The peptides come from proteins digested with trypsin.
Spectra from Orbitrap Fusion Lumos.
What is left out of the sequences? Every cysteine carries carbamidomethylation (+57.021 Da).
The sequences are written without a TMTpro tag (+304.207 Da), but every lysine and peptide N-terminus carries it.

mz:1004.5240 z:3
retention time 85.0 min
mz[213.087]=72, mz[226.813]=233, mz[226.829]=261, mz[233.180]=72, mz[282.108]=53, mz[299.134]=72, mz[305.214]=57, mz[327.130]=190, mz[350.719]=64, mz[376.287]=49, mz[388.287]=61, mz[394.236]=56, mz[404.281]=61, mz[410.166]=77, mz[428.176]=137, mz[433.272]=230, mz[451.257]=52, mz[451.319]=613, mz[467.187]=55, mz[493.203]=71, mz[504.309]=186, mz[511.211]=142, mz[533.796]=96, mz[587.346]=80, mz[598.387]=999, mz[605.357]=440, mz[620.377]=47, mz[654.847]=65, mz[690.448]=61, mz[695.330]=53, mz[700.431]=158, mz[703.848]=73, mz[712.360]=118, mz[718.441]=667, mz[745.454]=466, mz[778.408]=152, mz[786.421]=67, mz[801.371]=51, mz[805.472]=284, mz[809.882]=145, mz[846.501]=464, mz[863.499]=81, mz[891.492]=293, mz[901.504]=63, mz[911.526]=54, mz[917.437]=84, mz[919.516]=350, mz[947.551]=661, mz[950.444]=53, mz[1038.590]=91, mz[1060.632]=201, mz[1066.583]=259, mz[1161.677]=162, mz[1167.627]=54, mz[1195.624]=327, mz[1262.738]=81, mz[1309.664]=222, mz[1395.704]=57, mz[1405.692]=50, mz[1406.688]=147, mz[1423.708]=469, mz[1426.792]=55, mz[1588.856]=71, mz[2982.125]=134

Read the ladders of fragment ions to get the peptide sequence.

The 3+ precursor ion, m/z 1004.5240, has neutral mass 3010.550 Da.

y series read C-terminus first; origin at water plus a proton (19.018):
y1 451.319: +432.301 = K(+304.21)
y2 598.387: +147.068 = F
y3 745.454: +147.067 = F
y4 846.501: +101.047 = T
y5 947.551: +101.050 = T
y6 1060.632: +113.081 = L/I
y7 1161.677: +101.045 = T
y8 1262.738: +101.061 = T
y(n) 1588.856: +326.118 = perhaps Y + Y
Delta mass, final y ion to intact peptide (MH+): 1422.70 = an unresolved gap

b fragments, read from the N-terminus, starting with one proton (1.007):
b1 433.272: +432.265 = Q with the terminal +304.21
b2 504.309: +71.037 = A
b3 605.357: +101.048 = T
b4 718.441: +113.084 = L/I
b5 805.472: +87.031 = S
b6 919.516: +114.044 = N
b7 1066.583: +147.067 = F
b8 1195.624: +129.041 = E
b9 1309.664: +114.040 = N
b10 1423.708: +114.044 = N

These singly charged ions give only part of the sequence: QATLSNFENN[326.118]TTLTTFFK. Each L may be isoleucine.

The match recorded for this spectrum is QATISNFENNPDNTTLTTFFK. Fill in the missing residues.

Gap 326.118 -> PDN (326.123)
Calculated mass 3010.553 Da; observed 3010.550 Da.

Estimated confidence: 0.99
Fragment ions: 598.387 -> y_2, 718.441 -> b_4, 947.551 -> y_5, 451.319 -> y_1, 1423.708 -> b_10, 745.454 -> y_3, 846.501 -> y_4, 605.357 -> b_3, 919.516 -> b_6, 1195.624 -> b_8, 805.472 -> b_5, 1066.583 -> b_7, 433.272 -> b_1, 1309.664 -> b_9, 1060.632 -> y_6, 327.130 -> internal NPD, 504.309 -> b_2, 1161.677 -> y_7, 700.431 -> b_4-H2O, 1406.688 -> b_10-NH3, 428.176 -> internal PDNT, 1038.590 -> a_7, 1262.738 -> y_8, 587.346 -> b_3-H2O, 213.087 -> internal PD, 1588.856 -> y_11, 786.421 -> y_11-NH3(2+), 901.504 -> b_6-H2O, 690.448 -> a_4, 305.214 -> intact tag, 1167.627 -> a_8, 1405.692 -> b_10-H2O